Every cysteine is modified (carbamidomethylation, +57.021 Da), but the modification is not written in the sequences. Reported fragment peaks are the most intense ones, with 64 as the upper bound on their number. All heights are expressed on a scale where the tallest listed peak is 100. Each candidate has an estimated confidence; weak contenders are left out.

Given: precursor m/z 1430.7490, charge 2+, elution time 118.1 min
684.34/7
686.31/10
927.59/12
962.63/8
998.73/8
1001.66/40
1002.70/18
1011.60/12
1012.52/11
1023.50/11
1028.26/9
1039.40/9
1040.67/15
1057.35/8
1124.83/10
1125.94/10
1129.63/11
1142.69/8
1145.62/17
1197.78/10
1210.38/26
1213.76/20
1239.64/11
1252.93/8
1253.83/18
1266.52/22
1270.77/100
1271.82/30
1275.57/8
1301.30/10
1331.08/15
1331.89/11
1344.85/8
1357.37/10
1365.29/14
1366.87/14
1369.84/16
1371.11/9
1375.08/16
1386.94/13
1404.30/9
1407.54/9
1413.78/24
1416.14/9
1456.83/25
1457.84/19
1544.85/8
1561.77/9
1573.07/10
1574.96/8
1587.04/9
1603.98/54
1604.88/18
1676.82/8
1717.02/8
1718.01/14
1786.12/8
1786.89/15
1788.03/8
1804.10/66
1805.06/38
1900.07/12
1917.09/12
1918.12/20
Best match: ISELCNVQISIFSVGPDREQTNLLK
Probability: 99%
Formula: C124H206N34O41S; Calculated mass: 2859.4800 Da; Precursor mass error: +1.2 ppm; Cleavages seen: 12 of 24; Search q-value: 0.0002; Neutral mass: 2859.483 Da; Order not fixed by the main ion series: I1-S2, L4-C5, N6-Q8, S10-I11, P16-D17, R18-L23, L24-K25
Ions assigned:
ion	m/z
b8-NH3	927.59
y8	1001.66
y8 13C	1002.70
b9-NH3	1040.67
y20²⁺	1129.63
y10	1213.76
b11-H2O	1239.64
y11-H2O	1252.93
y11-NH3	1253.83
y22²⁺	1266.52
y11	1270.77
y11 13C	1271.82
b23²⁺	1301.30
y23²⁺	1331.08
y12	1369.84
y13	1456.83
y13 13C	1457.84
y14	1603.98
y14 13C	1604.88
y16	1804.10
y16 13C	1805.06
y17-NH3	1900.07
y17	1917.09

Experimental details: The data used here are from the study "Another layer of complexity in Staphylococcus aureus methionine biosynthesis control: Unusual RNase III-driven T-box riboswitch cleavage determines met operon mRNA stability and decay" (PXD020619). Sample species: Staphylococcus aureus subsp. aureus str. Newman. Recorded for this sample: strain: Newman; material: cells; medium: chemically defined medium without methionine; treatment: methionine addition after methionine deprivation; dose: 10 mM methionine; time: 60 min after methionine addition; method: Orbitrap Elite, label-free. Proteolysis was carried out with trypsin. How were the ions fragmented? By CID. MS2 resolution: low (0.5 m/z tolerance).